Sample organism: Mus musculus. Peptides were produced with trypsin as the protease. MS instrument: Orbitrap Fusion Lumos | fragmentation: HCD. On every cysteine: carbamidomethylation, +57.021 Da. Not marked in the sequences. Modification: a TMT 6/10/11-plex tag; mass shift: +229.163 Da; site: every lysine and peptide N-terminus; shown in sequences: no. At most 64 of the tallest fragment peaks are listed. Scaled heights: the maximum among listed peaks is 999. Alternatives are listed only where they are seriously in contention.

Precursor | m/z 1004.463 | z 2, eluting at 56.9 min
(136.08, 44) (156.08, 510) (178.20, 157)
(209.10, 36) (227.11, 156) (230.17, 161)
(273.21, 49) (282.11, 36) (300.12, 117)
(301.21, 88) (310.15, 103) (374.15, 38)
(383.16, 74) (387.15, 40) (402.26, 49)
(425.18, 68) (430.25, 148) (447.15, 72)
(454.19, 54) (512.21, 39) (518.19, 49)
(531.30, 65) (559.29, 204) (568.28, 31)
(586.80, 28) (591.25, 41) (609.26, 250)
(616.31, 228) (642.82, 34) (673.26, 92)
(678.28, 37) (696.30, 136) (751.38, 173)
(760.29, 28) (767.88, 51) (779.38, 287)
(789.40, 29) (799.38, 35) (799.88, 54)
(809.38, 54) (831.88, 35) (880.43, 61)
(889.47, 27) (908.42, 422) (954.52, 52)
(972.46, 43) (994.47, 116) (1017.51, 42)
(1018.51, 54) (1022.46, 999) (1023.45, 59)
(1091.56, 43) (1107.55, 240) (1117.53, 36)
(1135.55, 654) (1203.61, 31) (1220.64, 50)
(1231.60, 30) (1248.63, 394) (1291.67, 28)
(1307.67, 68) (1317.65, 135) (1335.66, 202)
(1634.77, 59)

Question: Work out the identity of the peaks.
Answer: 156.08 -> y1, 227.11 -> y2, 374.15 -> y3, 673.26 -> y6, 760.29 -> y7, 301.21 -> b1, 430.25 -> b2, 559.29 -> b3, 616.31 -> b4, 779.38 -> b5, 908.42 -> b6, 1022.46 -> b7, 1135.55 -> b8, 1248.63 -> b9, 1335.66 -> b10, 1634.77 -> b13, 209.10 -> y2-H2O, 310.15 -> y3-CH4SO, 425.18 -> y4-CH4SO, 512.21 -> y5-CH4SO, 609.26 -> y6-CH4SO, 696.30 -> y7-CH4SO, 809.38 -> y8-CH4SO, 1117.53 -> b8-H2O, 1231.60 -> b9-NH3, 1317.65 -> b10-H2O, 273.21 -> a1, 402.26 -> a2, 531.30 -> a3, 751.38 -> a5, 880.43 -> a6, 994.47 -> a7, 1107.55 -> a8, 1220.64 -> a9, 1307.67 -> a10, 972.46 -> precursor-CH4SO^2, 282.11 -> int. PSD-H2O, 300.12 -> int. PSD, 387.15 -> int. SPSD, 447.15 -> int. PSDM(ox), 518.19 -> int. PSDM(ox)A, 136.08 -> Imm-Y, 230.17 -> cleaved tag

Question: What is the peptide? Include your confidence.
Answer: AEEGYENLLSPSDM(ox)AH
Est. probability: 0.99

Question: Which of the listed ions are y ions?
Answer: y1, y2, y3, y6 and y7.

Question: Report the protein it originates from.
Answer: Alpha-2-macroglobulin receptor-associated protein (Lrpap1, P55302), residues 199 to 214.

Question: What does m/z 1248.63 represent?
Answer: That's b9 at m/z 1248.63, in other words the first 9 residues (AEEGYENLL), charge 1+.